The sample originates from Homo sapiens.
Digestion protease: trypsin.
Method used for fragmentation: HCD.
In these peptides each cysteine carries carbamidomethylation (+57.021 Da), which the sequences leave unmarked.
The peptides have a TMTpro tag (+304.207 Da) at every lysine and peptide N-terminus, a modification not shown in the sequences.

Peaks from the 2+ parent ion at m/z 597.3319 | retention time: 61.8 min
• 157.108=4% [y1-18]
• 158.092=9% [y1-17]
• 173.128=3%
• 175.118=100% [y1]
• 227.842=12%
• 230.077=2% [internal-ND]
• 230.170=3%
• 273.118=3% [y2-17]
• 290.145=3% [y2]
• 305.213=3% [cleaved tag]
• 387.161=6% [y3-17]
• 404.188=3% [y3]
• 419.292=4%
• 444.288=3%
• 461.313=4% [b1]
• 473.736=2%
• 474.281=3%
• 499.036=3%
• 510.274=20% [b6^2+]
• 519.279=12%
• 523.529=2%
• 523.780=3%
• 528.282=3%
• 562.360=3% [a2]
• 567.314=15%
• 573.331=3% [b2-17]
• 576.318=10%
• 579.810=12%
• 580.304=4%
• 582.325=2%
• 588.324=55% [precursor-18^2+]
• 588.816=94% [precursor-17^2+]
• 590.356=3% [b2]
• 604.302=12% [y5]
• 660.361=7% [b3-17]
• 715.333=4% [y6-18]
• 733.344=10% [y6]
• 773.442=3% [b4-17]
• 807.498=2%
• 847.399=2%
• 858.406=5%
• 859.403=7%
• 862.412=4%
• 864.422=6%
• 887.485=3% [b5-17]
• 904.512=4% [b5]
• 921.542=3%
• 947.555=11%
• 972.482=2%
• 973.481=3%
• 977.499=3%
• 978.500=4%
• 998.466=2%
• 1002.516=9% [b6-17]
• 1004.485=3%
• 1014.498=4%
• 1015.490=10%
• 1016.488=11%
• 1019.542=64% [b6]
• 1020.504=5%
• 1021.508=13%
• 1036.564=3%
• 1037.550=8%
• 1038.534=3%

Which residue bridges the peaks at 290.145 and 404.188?
Gap of 114.043 observed, consistent with residue mass 114.043 for asparagine (N).

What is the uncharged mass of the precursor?
Result 1192.649 Da; calc: (m/z − 1.00728) × 2.

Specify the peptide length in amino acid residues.
7 residues long.

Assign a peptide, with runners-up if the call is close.
RESINDR (confidence 99%)

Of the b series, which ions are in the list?
b1, b2, b5 and b6.

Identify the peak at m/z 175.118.
The m/z 175.118 peak is y1, meaning the last residue (R), charge 1+.

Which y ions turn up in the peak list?
y1, y2, y3, y5 and y6.

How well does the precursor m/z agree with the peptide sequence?
Calculation gives m/z 597.3315, hence an error of +0.6 ppm.